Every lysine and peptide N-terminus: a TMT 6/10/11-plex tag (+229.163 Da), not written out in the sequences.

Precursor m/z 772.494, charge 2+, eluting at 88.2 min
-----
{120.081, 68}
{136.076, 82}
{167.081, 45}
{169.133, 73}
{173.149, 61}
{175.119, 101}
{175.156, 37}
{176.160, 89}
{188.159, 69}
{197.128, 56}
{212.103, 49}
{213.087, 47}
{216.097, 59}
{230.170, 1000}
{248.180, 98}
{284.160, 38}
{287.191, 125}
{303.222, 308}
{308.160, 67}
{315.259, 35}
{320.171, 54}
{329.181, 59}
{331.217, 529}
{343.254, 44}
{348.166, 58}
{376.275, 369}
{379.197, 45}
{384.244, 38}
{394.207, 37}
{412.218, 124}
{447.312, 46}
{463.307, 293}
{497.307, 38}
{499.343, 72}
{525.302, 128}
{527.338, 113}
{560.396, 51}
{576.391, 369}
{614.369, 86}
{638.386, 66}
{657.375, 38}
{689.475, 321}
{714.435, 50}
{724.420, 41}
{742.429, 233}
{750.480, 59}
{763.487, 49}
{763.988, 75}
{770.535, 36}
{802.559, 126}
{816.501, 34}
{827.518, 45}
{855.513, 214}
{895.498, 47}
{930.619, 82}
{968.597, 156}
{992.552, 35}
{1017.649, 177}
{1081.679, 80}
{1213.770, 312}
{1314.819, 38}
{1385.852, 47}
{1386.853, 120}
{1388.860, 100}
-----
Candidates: {"TPVSQIILSK": 0.99}
Elemental formula: C65[13C]8H128N14[15N]2O19 | Matched intensity: 75% | Cleavages seen: 8 of 9 | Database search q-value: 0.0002
Fragment ions: intact tag (230.170) | b1 (331.217) | y3 (576.391) | y1 (376.275) | y4 (689.475) | y9 (1213.770) | a1 (303.222) | y2 (463.307) | b5 (742.429) | b6 (855.513) | y7 (1017.649) | b7 (968.597) | internal PVSQI (525.302) | y5 (802.559) | internal PVSQ (412.218) | b3 (527.338) | b4 (614.369) | y6 (930.619) | b8 (1081.679) | prec-H2O 2+ isotope (763.988) | internal PV-CO (169.133) | a3 (499.343) | internal PVSQII (638.386) | internal SQ (216.097) | internal SQI (329.181) | internal PV (197.128) | a5 (714.435) | prec-H2O 2+ (763.487) | a6 (827.518) | b5-H2O (724.420) | internal PVS (284.160)

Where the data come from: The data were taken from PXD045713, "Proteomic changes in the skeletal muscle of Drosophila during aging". Derived from Drosophila melanogaster. The sample: run type: fraction series; strain: w1118; material: thorax (skeletal muscle), male; mixed conditions: age 1 week and 8 weeks; fraction: 10. The proteins were cleaved with trypsin. Which instrument and fragmentation? Orbitrap Fusion and HCD.